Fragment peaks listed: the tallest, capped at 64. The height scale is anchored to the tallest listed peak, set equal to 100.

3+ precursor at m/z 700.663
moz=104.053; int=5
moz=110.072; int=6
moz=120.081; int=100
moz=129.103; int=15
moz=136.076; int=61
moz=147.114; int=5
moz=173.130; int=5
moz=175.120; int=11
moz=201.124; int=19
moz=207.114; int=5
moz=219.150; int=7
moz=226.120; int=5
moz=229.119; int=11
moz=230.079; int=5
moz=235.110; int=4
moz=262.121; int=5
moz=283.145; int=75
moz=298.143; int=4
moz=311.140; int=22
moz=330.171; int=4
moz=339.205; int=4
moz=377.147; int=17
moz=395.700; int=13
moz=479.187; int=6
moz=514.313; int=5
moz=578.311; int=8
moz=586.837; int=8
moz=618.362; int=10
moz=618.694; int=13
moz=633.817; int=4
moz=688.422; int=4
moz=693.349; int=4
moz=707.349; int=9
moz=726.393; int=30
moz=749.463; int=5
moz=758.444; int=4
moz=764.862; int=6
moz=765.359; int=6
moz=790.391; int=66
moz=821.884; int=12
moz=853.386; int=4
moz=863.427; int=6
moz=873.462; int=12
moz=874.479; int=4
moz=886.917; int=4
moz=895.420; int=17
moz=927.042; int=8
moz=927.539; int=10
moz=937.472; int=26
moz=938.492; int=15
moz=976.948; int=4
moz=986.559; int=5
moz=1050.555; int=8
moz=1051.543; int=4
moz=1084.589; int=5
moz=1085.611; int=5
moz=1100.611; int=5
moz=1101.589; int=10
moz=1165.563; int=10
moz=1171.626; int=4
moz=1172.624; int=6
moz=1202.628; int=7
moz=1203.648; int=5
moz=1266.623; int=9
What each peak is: imm. M at 104.053 | imm. F at 120.081 | imm. Y at 136.076 | y1 at 175.120 | internal DL-CO at 201.124 | internal DL at 229.119 | internal ND at 230.079 | internal FN at 262.121 | a2 at 283.145 | b2 at 311.140 | internal TDL at 330.171 | internal FND at 377.147 | y6++ at 395.700 | y4-CH4SO at 514.313 | y4 at 578.311 | y10++ at 633.817 | y11++ at 707.349 | y6-CH4SO at 726.393 | y12++ at 764.862 | y12++ isotope at 765.359 | y6 at 790.391 | y13++ at 821.884 | y7-CH4SO at 873.462 | y14++ at 895.420 | y15++ at 976.948 | y9 at 1165.563 | y10-CH4SO at 1202.628 | y10 at 1266.623
Rank 1: FYFNDFTDLFPDM(ox)KQR (prob. 99%)
Mods: oxidation on M13; Chemical formula: C98H134N22O28S; Cleavages seen: 10 of 15; Organism: Nitratidesulfovibrio vulgaris; Precursor neutral mass: 2098.967 Da; Residues the ladder does not order: D8-F10, P11-D12, M13-Q15

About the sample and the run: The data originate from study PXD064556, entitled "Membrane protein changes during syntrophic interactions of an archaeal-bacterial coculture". Species listed for the study: Nitratidesulfovibrio vulgaris str. Hildenborough and Methanococcus maripaludis S2. The sample: material: whole cells; medium: CCMA medium, anaerobic, 37 °C; time: stationary phase. The enzyme used for digestion was trypsin. Measured on Orbitrap Exploris 480 (HCD).